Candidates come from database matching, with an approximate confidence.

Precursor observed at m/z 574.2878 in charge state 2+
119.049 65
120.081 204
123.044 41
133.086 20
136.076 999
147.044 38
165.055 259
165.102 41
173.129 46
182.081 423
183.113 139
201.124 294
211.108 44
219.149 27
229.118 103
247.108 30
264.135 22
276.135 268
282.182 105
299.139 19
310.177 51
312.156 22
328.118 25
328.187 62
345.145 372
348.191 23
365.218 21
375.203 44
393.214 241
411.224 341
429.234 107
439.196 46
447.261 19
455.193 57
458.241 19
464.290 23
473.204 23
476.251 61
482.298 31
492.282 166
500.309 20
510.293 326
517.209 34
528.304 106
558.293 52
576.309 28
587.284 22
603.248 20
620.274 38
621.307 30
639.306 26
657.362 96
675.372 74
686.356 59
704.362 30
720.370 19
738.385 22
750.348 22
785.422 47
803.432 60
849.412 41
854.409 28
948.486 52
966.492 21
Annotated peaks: 120.081 -> immonium F; 136.076 -> immonium Y; 182.081 -> y1; 201.124 -> a2; 211.108 -> b2-H2O; 229.118 -> b2; 276.135 -> internal-FQ; 310.177 -> b3-H2O; 328.187 -> b3; 345.145 -> y2; 348.191 -> internal-TVF; 375.203 -> internal-VFQ; 411.224 -> b4-H2O; 429.234 -> b4; 439.196 -> internal-FQY; 447.261 -> internal-VTVF; 455.193 -> y3-H2O; 473.204 -> y3; 476.251 -> internal-TVFQ; 500.309 -> a5; 510.293 -> b5-H2O; 528.304 -> b5; 603.248 -> y4-NH3; 620.274 -> y4; 657.362 -> b6-H2O; 675.372 -> b6; 785.422 -> b7-H2O; 803.432 -> b7; 948.486 -> b8-H2O; 966.492 -> b8
Suggested sequence: EVVTVFQYY (0.99)
Mods: none
Theoretical neutral mass: 1146.5597 Da
Cleavages seen: 7 of 8
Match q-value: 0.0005
Source protein: Rho family-interacting cell polarization regulator 2 (RIPOR2, Q9Y4F9)
Protein positions: 880-888
Observed mass: 1146.561 Da

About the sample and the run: Sample origin: Homo sapiens. Experimental condition: material: primary tumor tissue (colon); clinical group: colorectal adenocarcinoma; extract: HLA class I peptides (W6/32 immunoprecipitation). There was no protease digestion in this experiment. Acquisition instrument: Orbitrap Ascend.